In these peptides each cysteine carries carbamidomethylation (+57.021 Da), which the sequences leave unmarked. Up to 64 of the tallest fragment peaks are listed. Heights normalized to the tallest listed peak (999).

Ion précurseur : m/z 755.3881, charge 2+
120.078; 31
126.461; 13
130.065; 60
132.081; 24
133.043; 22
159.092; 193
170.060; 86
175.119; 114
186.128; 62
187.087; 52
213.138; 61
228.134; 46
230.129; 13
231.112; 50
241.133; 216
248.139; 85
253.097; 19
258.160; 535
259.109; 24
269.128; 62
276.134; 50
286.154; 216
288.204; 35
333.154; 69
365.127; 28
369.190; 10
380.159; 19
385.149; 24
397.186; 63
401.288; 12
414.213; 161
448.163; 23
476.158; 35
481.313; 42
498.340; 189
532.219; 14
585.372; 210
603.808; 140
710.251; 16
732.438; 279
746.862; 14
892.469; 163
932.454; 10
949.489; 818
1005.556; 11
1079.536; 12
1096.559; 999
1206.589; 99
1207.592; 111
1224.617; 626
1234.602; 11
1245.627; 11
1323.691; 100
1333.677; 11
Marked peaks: y1 +R (175.12), y2 +L (288.20), y3 +I (401.29), y4 +P (498.34), y5 +S (585.37), y6 +F (732.44), y7 +C (892.47), y8 +G (949.49), y9 +F (1096.56), y10 +Q (1224.62), y11 +V (1323.69), b2 +WV (286.15), b3 +Q (414.21), y4-NH3 (481.31), y9-NH3 (1079.54), y10-NH3 (1207.59), y10-H2O^2+ (603.81), b3-NH3 (397.19), a2 (258.16), internal VQ (228.13), internal QF-CO (248.14), internal QF (276.13), internal QFG (333.15), internal FGC (365.13), imm. C(cam) (133.04), imm. W (159.09)
Sequence: WVQFGCFSPILR
Reliability: 0.99
Mods: only the fixed ones
Precursor mass error: +1.2 ppm
Matched intensity: 83%
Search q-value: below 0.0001
Protein match: alpha-glucosidase (SMACR_08406, A0A8S8ZKS2)
Species: Sordaria macrospora
Observed mass: 1508.762 Da
Stretches of unproven order: none

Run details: The material is from Sordaria macrospora. Sample details: strain: R19027 (wild type); genotype: wild type; genome: PRJNA391581; material: mycelium; time: 7 days; medium: BMM liquid medium; method: trypsin digestion, pH 8. Proteins were digested with trypsin.